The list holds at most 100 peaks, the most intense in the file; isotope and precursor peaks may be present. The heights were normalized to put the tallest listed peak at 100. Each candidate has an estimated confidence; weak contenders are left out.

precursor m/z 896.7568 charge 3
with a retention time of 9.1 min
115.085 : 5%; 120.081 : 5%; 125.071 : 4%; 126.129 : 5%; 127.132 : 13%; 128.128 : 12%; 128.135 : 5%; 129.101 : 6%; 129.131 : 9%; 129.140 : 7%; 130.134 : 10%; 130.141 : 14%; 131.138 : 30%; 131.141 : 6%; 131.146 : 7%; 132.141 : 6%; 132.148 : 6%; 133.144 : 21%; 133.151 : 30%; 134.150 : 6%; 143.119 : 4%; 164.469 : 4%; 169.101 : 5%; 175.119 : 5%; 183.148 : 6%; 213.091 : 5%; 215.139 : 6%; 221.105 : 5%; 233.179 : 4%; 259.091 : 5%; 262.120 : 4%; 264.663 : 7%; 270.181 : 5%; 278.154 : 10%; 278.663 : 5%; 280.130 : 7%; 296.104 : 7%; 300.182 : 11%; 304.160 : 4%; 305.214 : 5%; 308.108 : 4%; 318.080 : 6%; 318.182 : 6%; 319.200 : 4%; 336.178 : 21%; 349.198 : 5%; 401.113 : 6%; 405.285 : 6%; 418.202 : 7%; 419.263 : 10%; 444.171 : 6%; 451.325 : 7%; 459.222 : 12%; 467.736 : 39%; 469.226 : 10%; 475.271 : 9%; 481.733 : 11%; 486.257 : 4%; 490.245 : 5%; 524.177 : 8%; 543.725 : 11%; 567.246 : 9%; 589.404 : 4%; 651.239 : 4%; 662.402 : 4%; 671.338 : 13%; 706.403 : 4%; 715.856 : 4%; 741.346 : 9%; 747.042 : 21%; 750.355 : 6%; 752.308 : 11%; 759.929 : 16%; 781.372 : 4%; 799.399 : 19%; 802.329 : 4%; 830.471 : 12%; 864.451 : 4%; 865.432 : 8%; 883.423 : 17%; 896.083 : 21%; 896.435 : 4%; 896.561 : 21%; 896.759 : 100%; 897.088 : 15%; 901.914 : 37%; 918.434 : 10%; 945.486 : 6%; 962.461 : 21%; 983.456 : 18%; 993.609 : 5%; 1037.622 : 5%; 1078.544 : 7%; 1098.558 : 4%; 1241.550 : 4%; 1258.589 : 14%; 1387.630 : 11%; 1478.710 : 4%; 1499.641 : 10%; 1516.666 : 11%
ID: (tmtpro)-NHDQYPLEEC(cam)YAVFISNER (99%)
Chemical formula: C112[13C]7H175N29[15N]2O38S | Precursor mass error: -4.6 ppm | Source protein: Protein N-terminal glutamine amidohydrolase (NTAQ1, Q96HA8) | Taxon: Homo sapiens | Neutral mass: 2687.249 Da
Fragment annotation:
y1 175.119
y2 304.160
y3 418.202
y7 864.451
y9 1098.558
y10 1258.589
y11 1387.630
y12 1516.666
b1 419.263
b2²⁺ 278.663
b3 671.338
b3²⁺ 336.178
b4 799.399
b5 962.461
b5²⁺ 481.733
b9²⁺ 715.856
y10-NH3 1241.550
y12-NH3 1499.641
p³⁺ 896.759
internal AVF 318.182
internal PLEE 469.226
internal EC(cam)YA 524.177
imm(F) 120.081
tag ion 305.214
reporter ion 126.129
reporter ion 127.132
reporter ion 128.128
reporter ion 128.135
reporter ion 129.131
reporter ion 129.140
reporter ion 130.134
reporter ion 130.141
reporter ion 131.138
reporter ion 131.141
reporter ion 131.146
reporter ion 132.141
reporter ion 132.148
reporter ion 133.144
reporter ion 133.151
reporter ion 134.150
p³⁺+i 897.088

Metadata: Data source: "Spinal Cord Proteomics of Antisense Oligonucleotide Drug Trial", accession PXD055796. This sample is of Homo sapiens origin. Protease for the digest: trypsin. Fragmentation by HCD; spectra measured on Orbitrap Astral.